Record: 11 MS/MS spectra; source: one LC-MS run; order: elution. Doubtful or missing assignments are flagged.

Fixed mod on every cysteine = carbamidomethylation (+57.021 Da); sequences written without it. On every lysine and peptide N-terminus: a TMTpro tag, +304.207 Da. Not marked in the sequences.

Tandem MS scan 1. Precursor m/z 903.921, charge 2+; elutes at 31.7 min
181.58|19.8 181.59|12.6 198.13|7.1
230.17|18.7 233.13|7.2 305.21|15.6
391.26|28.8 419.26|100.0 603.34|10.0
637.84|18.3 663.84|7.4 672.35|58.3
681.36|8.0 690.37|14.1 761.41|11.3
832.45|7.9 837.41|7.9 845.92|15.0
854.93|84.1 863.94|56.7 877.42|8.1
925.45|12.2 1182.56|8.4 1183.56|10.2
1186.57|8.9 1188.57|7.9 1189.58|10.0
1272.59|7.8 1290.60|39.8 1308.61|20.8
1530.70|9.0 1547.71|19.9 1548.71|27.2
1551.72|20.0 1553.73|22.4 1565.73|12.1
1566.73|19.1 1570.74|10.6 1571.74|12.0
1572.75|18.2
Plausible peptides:
- NPSSAAGTQRS(ph)PYS, probability 0.80
- NPSSAAGTQRSPYS(ph), probability 0.10
Source protein: T-complex protein 1 subunit eta (MAL3P3.6, O77323)
Species: Plasmodium falciparum
Peak labels (top candidate): [(419.26, "b1"), (603.34, "b3"), (690.37, "b4"), (761.41, "b5"), (832.45, "b6"), (637.84, "b10(2+)"), (877.42, "y8-H3PO4"), (1290.60, "y13-H3PO4"), (391.26, "a1"), (854.93, "prec-H3PO4(2+)"), (305.21, "cleaved tag")]

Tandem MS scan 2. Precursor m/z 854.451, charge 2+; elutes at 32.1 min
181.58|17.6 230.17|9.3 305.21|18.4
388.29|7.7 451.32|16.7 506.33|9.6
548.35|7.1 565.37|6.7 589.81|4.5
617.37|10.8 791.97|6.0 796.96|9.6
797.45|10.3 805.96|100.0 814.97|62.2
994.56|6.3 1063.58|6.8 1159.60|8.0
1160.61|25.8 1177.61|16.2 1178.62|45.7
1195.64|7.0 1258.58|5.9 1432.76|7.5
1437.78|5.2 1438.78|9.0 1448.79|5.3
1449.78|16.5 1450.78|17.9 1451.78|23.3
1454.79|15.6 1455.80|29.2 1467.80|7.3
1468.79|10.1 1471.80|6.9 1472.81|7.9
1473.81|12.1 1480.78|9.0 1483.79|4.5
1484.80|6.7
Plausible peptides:
- SRS(ph)GLQEDK, probability 0.85
- S(ph)RSGLQEDK, probability 0.05
Calculated monoisotopic mass: 1706.8850 Da
Intensity explained: 10%
Source protein: Transcription elongation factor SPT4, putative (PF3D7_1030000, Q8IJA5)
Species: Plasmodium falciparum
Residues the ladder does not order: S1-R2, S3-D8
Peak labels (top candidate): [(451.32, "y1"), (548.35, "b2"), (617.37, "b3-H3PO4"), (1159.60, "b8-H3PO4"), (305.21, "cleaved tag")]

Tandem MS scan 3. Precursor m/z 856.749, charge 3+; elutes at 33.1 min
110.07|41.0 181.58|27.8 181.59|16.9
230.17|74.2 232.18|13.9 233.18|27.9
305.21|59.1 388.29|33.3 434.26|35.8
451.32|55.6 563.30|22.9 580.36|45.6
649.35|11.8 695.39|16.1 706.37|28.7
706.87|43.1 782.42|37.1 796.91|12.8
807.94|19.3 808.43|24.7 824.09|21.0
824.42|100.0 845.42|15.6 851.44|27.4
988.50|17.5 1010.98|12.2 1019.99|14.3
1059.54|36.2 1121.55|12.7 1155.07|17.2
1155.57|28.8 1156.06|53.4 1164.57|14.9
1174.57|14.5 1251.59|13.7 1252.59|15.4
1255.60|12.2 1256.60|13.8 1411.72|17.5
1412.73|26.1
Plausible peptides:
- EEGKEDDAHS(ph)SDEK, probability 0.95
- EEGKEDDAHSS(ph)DEK, probability 0.05
Calculated monoisotopic mass: 2567.2210 Da
Intensity explained: 48%
Source protein: Protein transport protein SEC7, putative (PF3D7_1442900, Q8IL42)
Species: Plasmodium falciparum
Residues the ladder does not order: G3-D7, A8-S10
Peak labels (top candidate): [(451.32, "y1"), (580.36, "y2"), (695.39, "y3"), (782.42, "y4"), (434.26, "b1"), (563.30, "b2"), (1411.72, "b7"), (706.37, "b7(2+)"), (851.44, "y5-H3PO4"), (988.50, "y6-H3PO4"), (1059.54, "y7-H3PO4"), (1174.57, "y8-H3PO4"), (824.09, "prec-H3PO4(3+)"), (110.07, "H immonium"), (305.21, "cleaved tag"), (706.87, "b7(2+) 13C"), (1412.73, "b7 13C")]

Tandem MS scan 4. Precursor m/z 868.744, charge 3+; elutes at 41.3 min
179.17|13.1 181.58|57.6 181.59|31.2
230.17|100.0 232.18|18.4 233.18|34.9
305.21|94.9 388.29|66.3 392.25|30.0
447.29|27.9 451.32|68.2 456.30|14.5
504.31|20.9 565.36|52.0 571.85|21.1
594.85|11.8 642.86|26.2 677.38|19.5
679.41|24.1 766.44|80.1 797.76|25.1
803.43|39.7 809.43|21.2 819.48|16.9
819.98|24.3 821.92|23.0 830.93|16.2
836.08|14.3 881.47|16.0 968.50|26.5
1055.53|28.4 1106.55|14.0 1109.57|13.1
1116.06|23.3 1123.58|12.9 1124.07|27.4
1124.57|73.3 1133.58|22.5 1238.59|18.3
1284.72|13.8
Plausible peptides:
- SKS(ph)NYNS(ph)SSDSNNK, probability 0.80
- SKS(ph)NYNSS(ph)SDSNNK, probability 0.10
Source protein: CRAL/TRIO domain-containing protein, putative (PF3D7_0920700, Q8I2U6)
Species: Plasmodium falciparum
Peak labels (top candidate): [(451.32, "y1"), (565.36, "y2"), (679.41, "y3"), (766.44, "y4"), (881.47, "y5"), (968.50, "y6"), (1055.53, "y7"), (392.25, "b1"), (1238.59, "y9-H3PO4"), (447.29, "b3-H3PO4(2+)"), (504.31, "b4-H3PO4(2+)"), (1284.72, "b6-H3PO4"), (642.86, "b6-H3PO4(2+)"), (836.08, "prec-H3PO4(3+)"), (305.21, "cleaved tag")]

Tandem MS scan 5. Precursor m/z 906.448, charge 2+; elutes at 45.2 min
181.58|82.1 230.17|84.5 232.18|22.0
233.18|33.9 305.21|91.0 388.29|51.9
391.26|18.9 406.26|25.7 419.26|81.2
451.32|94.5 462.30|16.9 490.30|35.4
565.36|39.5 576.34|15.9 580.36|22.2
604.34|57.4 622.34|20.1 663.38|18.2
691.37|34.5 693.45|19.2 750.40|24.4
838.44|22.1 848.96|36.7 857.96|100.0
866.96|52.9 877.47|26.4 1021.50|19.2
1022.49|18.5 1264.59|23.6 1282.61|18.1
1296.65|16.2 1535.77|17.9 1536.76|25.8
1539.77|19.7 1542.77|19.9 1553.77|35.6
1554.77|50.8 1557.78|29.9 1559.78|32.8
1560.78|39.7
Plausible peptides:
- TSEQS(ph)SDIEK, probability 0.50
- TSEQSS(ph)DIEK, probability 0.40
Source protein: Actin-1 (ACT1, Q8I4X0)
Species: Plasmodium falciparum
Peak labels (top candidate): [(451.32, "y1"), (580.36, "y2"), (693.45, "y3"), (406.26, "b1"), (622.34, "b3"), (750.40, "b4"), (305.21, "cleaved tag")]

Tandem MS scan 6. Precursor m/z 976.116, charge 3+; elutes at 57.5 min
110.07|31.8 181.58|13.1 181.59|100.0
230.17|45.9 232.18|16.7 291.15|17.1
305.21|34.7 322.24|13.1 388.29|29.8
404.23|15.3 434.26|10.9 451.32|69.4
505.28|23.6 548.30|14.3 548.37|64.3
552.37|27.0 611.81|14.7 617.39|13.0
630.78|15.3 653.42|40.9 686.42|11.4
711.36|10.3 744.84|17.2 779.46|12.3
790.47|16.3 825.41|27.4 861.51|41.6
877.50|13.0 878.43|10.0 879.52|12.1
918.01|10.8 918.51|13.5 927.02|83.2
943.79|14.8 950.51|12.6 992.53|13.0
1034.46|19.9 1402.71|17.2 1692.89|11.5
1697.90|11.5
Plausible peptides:
- ENYNS(ph)HDNIDYNLCHTTK, probability 0.99
Calculated monoisotopic mass: 2925.3250 Da
Intensity explained: 33%
Source protein: Putative tRNA (cytidine(32)/guanosine(34)-2'-O)-methyltransferase (PF3D7_0908600, Q8I365)
Species: Plasmodium falciparum
Residues the ladder does not order: S5-L13
Peak labels: [(451.32, "y1"), (552.37, "y2"), (653.42, "y3"), (790.47, "y4"), (950.51, "y5"), (434.26, "b1"), (548.30, "b2"), (711.36, "b3"), (825.41, "b4"), (630.78, "b8-H3PO4(2+)"), (744.84, "b10-H3PO4(2+)"), (110.07, "H immonium"), (305.21, "cleaved tag")]

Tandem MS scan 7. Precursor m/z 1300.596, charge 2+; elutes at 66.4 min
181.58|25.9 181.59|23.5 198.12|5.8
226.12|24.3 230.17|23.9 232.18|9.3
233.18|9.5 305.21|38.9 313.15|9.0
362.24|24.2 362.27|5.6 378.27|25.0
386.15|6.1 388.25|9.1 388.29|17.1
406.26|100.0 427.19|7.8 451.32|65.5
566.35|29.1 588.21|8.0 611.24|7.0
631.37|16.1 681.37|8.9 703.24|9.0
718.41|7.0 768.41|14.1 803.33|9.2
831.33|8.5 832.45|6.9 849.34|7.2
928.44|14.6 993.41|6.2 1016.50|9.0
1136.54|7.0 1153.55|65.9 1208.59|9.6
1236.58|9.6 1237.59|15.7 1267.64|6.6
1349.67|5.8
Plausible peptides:
- TPQSNS(ph)DGYIPQCSDDK, probability 0.99
Calculated monoisotopic mass: 2599.1759 Da
Intensity explained: 68%
Source protein: Tudor staphylococcal nuclease (PF3D7_1136300, Q8II01)
Species: Plasmodium falciparum
Residues the ladder does not order: P2-Q3, S6-I10, P11-Q12
Peak labels: [(451.32, "y1"), (566.35, "y2"), (681.37, "y3"), (768.41, "y4"), (928.44, "y5"), (1153.55, "y7"), (406.26, "b1"), (631.37, "b3"), (718.41, "b4"), (832.45, "b5"), (1016.50, "b7-H3PO4"), (1236.58, "b9-H3PO4"), (1349.67, "b10-H3PO4"), (378.27, "a1"), (198.12, "internal PQ-CO"), (226.12, "internal PQ"), (313.15, "internal PQS"), (386.15, "internal PQC"), (427.19, "internal PQSN"), (588.21, "internal PQCSD"), (703.24, "internal PQCSDD"), (305.21, "cleaved tag")]

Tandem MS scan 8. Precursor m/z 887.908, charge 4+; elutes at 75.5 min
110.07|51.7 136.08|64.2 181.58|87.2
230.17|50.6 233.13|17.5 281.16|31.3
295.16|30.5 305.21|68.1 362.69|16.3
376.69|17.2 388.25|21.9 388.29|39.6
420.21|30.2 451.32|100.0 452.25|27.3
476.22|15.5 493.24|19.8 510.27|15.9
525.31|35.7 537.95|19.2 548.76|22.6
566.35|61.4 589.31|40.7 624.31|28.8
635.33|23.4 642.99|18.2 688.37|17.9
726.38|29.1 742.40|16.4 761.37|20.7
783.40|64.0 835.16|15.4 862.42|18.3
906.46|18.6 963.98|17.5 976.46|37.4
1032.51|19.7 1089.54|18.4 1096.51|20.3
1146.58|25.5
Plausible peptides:
- M(ox)HYSEQPYNM(ox)INRES(ph)LENLGCDK, probability 0.75
- M(ox)HYSEQPY(ph)NM(ox)INRESLENLGCDK, probability 0.10
Source protein: WD repeat-containing protein, putative (PF3D7_1138800, Q8IHX6)
Species: Plasmodium falciparum
Peak labels (top candidate): [(451.32, "y1"), (566.35, "y2"), (726.38, "y3"), (783.40, "y4"), (452.25, "b1"), (589.31, "b2"), (295.16, "b2(2+)"), (376.69, "b3(2+)"), (420.21, "b4(2+)"), (1096.51, "b6"), (548.76, "b6(2+)"), (525.31, "b2-CH4SO"), (688.37, "b3-CH4SO"), (1032.51, "b6-CH4SO"), (110.07, "H immonium"), (136.08, "Y immonium"), (305.21, "cleaved tag")]

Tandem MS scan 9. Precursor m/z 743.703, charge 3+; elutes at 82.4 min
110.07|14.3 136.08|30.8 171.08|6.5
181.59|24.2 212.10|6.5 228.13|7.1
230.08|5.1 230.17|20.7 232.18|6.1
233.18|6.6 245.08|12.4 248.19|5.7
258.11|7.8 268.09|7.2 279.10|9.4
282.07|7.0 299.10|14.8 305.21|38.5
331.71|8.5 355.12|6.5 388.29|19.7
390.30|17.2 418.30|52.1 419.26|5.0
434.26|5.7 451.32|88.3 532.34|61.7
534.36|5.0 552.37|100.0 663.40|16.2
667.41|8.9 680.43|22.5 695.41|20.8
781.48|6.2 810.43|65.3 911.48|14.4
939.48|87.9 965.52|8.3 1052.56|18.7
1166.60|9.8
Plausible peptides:
- INYDELNDS(ph)TQTK, probability 0.98
Calculated monoisotopic mass: 2228.0859 Da
Intensity explained: 81%
Source protein: Sox C-terminal domain-containing protein (PF3D7_1138000, Q8IHY4)
Species: Plasmodium falciparum
Residues the ladder does not order: D8-S9
Peak labels: [(451.32, "y1"), (552.37, "y2"), (680.43, "y3"), (781.48, "y4"), (418.30, "b1"), (532.34, "b2"), (695.41, "b3"), (810.43, "b4"), (939.48, "b5"), (1052.56, "b6"), (1166.60, "b7"), (534.36, "y2-H2O"), (663.40, "y3-NH3"), (331.71, "y3-H2O(2+)"), (965.52, "y6-H3PO4"), (390.30, "a1"), (667.41, "a3"), (911.48, "a5"), (228.13, "internal LN"), (230.08, "internal ND"), (245.08, "internal DE"), (279.10, "internal YD"), (136.08, "Y immonium"), (305.21, "cleaved tag")]

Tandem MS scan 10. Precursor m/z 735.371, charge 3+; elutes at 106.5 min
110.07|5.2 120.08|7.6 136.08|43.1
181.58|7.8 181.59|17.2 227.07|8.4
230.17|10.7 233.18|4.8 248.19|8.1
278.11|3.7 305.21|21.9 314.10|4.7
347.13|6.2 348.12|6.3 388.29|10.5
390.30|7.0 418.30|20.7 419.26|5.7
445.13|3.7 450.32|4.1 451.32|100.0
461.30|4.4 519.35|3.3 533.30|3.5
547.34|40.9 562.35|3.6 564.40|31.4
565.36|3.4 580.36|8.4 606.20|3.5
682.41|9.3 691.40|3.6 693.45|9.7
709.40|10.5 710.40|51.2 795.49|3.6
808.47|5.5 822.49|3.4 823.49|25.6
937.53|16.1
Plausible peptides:
- IEYINYS(ph)DEEIK, probability 0.65
- IEYINY(ph)SDEEIK, probability 0.35
Source protein: Cytochrome b5, putative (PF3D7_1232300, Q8I599)
Species: Plasmodium falciparum
Peak labels (top candidate): [(451.32, "y1"), (564.40, "y2"), (693.45, "y3"), (822.49, "y4"), (418.30, "b1"), (547.34, "b2"), (710.40, "b3"), (823.49, "b4"), (937.53, "b5"), (390.30, "a1"), (519.35, "a2"), (682.41, "a3"), (795.49, "a4"), (278.11, "internal NY"), (136.08, "Y immonium"), (305.21, "cleaved tag")]

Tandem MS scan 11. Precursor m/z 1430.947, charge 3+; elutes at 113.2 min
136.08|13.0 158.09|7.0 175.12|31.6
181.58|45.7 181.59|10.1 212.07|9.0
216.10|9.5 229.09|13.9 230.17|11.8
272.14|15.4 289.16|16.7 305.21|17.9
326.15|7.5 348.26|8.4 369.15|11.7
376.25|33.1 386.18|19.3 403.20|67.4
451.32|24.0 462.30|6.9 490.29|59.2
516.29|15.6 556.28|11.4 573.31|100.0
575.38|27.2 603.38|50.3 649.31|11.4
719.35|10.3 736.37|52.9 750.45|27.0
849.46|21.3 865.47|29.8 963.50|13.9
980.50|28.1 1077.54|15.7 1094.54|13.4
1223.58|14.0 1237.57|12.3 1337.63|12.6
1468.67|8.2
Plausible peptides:
- ANIFDDNENMQNTNNYIDNNS(ph)NNCNNLYGINNR, probability 0.70
- ANIFDDNENMQNT(ph)NNYIDNNSNNCNNLYGINNR, probability 0.25
Source protein: Copper-transporting ATPase (PF3D7_0904900, Q8I3A0)
Species: Plasmodium falciparum
Peak labels (top candidate): [(175.12, "y1"), (289.16, "y2"), (403.20, "y3"), (516.29, "y4"), (573.31, "y5"), (736.37, "y6"), (849.46, "y7"), (963.50, "y8"), (1077.54, "y9"), (1237.57, "y10"), (376.25, "b1"), (490.29, "b2"), (603.38, "b3"), (750.45, "b4"), (865.47, "b5"), (980.50, "b6"), (1094.54, "b7"), (1223.58, "b8"), (1337.63, "b9"), (1468.67, "b10"), (158.09, "y1-NH3"), (272.14, "y2-NH3"), (386.18, "y3-NH3"), (556.28, "y5-NH3"), (719.35, "y6-NH3"), (348.26, "a1"), (462.30, "a2"), (575.38, "a3"), (216.10, "internal NT"), (229.09, "internal NN"), (136.08, "Y immonium"), (305.21, "cleaved tag")]

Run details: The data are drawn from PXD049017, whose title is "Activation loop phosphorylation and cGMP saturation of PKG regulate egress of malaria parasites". Sample organism: Plasmodium falciparum 3D7. Sample conditions: strain: 3D7; material: schizonts; treatment: compound 2 for 2 h then washout for 15 min; extract: phosphopeptides (SMOAC TiO2 and Fe-NTA), high pH reversed-phase fraction; tmt mix: PKG-GFP control, pkg T695A and pkg T695E lines (rapamycin treated), 3 biological x 2 technical replicates; fraction: 4. For digestion, trypsin was used. Fragment spectra were generated by HCD and measured on Orbitrap Eclipse.